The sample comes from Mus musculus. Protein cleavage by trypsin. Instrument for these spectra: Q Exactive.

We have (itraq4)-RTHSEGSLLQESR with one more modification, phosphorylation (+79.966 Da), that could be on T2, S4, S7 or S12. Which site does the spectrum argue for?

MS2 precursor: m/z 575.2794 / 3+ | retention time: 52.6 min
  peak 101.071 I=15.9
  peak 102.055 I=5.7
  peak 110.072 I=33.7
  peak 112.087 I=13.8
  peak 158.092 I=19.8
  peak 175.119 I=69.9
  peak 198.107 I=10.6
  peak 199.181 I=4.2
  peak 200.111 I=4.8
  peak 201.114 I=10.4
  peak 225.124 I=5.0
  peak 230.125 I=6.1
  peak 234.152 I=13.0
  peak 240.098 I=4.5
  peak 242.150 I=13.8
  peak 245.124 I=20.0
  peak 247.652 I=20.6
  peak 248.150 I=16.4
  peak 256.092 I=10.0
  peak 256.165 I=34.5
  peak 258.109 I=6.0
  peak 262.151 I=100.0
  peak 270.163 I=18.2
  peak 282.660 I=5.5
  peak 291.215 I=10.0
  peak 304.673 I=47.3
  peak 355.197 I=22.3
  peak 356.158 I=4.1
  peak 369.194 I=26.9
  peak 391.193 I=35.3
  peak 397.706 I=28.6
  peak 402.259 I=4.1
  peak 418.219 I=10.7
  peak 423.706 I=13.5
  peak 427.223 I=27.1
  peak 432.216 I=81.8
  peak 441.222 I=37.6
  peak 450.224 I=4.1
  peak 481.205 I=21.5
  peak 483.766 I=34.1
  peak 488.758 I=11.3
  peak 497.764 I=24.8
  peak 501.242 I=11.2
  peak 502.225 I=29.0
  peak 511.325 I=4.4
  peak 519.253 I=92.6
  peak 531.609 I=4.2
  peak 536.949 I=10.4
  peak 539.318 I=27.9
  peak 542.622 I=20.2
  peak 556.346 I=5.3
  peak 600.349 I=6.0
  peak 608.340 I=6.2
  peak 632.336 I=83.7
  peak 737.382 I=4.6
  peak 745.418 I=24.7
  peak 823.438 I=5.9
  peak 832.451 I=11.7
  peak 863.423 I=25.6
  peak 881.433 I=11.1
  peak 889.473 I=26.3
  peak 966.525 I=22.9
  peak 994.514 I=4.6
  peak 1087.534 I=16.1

A modification at S4 accounts for b3^2+ at 270.163, b2 at 402.259 and b3 at 539.318, whereas one at T2 does not. S4, not S7, is consistent with y7 at 832.451 and y8 at 889.473. Compatible with y2 at 262.151, y4 at 519.253 and y5 at 632.336: S4. Not compatible: S12. S4 bears the modification, and the peptide is (itraq4)-RTHS(ph)EGSLLQESR.

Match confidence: very strong, 99%
What each peak is:
  175.119 y1
  262.151 y2
  391.193 y3
  519.253 y4
  632.336 y5
  745.418 y6
  832.451 y7
  889.473 y8
  402.259 b2
  539.318 b3
  270.163 b3^2+
  158.092 y1-17
  245.124 y2-17
  501.242 y4-18
  502.225 y4-17
  1087.534 y10-98
  608.340 b4-98
  304.673 b4-98^2+
  737.382 b5-98
  369.194 b5-98^2+
  397.706 b6-98^2+
  881.433 b7-98
  441.222 b7-98^2+
  481.205 b7-18^2+
  994.514 b8-98
  497.764 b8-98^2+
  511.325 a3
  542.622 prec-98^3+
  240.098 internal QE-18
  242.150 internal LQ
  258.109 internal QE
  101.071 imm Q
  102.055 imm E
  110.072 imm H
  112.087 imm R-17